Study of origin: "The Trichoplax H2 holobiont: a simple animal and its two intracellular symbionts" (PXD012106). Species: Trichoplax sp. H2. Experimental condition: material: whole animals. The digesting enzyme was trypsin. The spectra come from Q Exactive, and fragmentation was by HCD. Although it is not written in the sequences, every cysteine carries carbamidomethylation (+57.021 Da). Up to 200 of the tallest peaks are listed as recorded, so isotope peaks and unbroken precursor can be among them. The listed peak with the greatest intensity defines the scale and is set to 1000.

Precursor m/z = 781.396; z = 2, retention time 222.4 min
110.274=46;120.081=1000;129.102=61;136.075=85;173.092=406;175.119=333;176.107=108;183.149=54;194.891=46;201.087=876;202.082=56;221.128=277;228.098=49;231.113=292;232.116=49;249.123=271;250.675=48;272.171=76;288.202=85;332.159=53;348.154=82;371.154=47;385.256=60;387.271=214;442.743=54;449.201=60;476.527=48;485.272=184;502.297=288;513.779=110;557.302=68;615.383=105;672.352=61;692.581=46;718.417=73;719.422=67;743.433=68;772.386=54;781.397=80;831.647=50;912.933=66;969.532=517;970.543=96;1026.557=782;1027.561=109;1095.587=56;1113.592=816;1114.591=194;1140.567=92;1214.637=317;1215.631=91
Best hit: AEFTSGPEQLDVLR (0.99)
PTMs: none
Explained intensity: 87%
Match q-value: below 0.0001
Protein match: Uncharacterized protein (TRIADDRAFT_63428, B3SAR2)
Protein positions: 536-549
Precursor neutral mass: 1560.777 Da
Marked peaks:
- imm F, 120.081
- a2, 173.092
- y1, 175.119
- b2, 201.087
- internal FT-CO, 221.128
- internal FT-H2O, 231.113
- internal FT-H2O isotope, 232.116
- internal FT, 249.123
- y2, 288.202
- b3, 348.154
- internal SGPE, 371.154
- y3, 387.271
- b4, 449.201
- y8 2+, 485.272
- y4, 502.297
- y9 2+, 513.779
- y10 2+, 557.302
- y5, 615.383
- y12-H2O 2+, 672.352
- y6, 743.433
- precursor-H2O 2+, 772.386
- precursor 2+, 781.397
- y8, 969.532
- y8 isotope, 970.543
- y9, 1026.557
- y9 isotope, 1027.561
- y10-H2O, 1095.587
- y10, 1113.592
- y10 isotope, 1114.591
- y11, 1214.637
- y11 isotope, 1215.631